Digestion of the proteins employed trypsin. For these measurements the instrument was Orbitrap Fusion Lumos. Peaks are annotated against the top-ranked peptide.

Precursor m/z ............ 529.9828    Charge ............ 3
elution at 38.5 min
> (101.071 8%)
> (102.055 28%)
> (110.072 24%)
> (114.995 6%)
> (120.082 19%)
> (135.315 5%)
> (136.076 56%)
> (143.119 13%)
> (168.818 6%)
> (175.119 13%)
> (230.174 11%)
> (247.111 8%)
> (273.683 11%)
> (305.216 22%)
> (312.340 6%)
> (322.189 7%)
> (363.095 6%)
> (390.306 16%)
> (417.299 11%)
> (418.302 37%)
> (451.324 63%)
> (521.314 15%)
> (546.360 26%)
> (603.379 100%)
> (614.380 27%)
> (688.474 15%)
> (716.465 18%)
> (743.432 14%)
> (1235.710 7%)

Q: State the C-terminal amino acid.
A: Lysine, symbol K.

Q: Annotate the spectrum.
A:
y_1+ +K[+304.2071] 451.32
y_2+ +Y 614.38
y_3+ +E 743.43
b_1+ +[+304.2071]-I 418.30
b_2+ +Q 546.36
b_3+ +G 603.38
b_4+ +I 716.47
a_1+ 390.31
a_4+ 688.47
imm Q 101.07
imm E 102.06
imm Y 136.08
whole tag 305.22

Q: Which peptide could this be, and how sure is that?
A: {"[+304.2071]-IQGIEEYK[+304.2071]": "99%"}